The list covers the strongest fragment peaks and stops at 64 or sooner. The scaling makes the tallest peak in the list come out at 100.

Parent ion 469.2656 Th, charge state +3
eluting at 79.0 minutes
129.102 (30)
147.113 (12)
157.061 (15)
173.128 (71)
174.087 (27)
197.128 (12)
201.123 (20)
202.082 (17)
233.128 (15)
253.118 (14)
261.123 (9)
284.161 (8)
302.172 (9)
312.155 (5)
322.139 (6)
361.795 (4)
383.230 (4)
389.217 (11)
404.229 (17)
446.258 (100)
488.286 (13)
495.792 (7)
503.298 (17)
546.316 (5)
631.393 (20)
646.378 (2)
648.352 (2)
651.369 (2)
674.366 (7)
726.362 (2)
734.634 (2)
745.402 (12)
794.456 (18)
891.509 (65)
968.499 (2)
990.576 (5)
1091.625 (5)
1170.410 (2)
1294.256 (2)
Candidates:
#1 NSITVPYKVWAK: near certain
PTMs: none
Theoretical neutral mass: 1404.7765 Da
Intensity explained: 78%
Bond coverage: 10 of 11
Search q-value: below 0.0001
Protein's organism: Homo sapiens
Residues the ladder does not order: W10-A11
Fragment ions:
129.102 (30) = y1-H2O
147.113 (12) = y1
157.061 (15) = ?
173.128 (71) = ?
174.087 (27) = a2
197.128 (12) = VP internal
201.123 (20) = y2-NH3
202.082 (17) = b2
233.128 (15) = PY-CO internal
253.118 (14) = ?
261.123 (9) = PY internal
284.161 (8) = SIT-H2O internal
302.172 (9) = SIT internal
312.155 (5) = ?
322.139 (6) = ?
361.795 (4) = ?
383.230 (4) = ?
389.217 (11) = y6-NH3++
404.229 (17) = y3
446.258 (100) = y7++
488.286 (13) = VPYK internal
495.792 (7) = y8++
503.298 (17) = y4
546.316 (5) = y9++
631.393 (20) = y5
646.378 (2) = y11++
648.352 (2) = ?
651.369 (2) = ?
674.366 (7) = PYKVW internal
726.362 (2) = ?
734.634 (2) = ?
745.402 (12) = PYKVWA internal
794.456 (18) = y6
891.509 (65) = y7
968.499 (2) = ?
990.576 (5) = y8
1091.625 (5) = y9
1170.410 (2) = ?
1294.256 (2) = ?

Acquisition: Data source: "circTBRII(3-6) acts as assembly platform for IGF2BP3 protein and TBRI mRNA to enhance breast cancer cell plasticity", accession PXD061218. The sample was taken from Homo sapiens. Experimental condition: strain: MDA-MB-231; material: cell lysate; extract: RNA pull-down with biotinylated antisense probe, on-bead tryptic digest. The peptides result from digestion with trypsin. Setup: Orbitrap Exploris 480, HCD.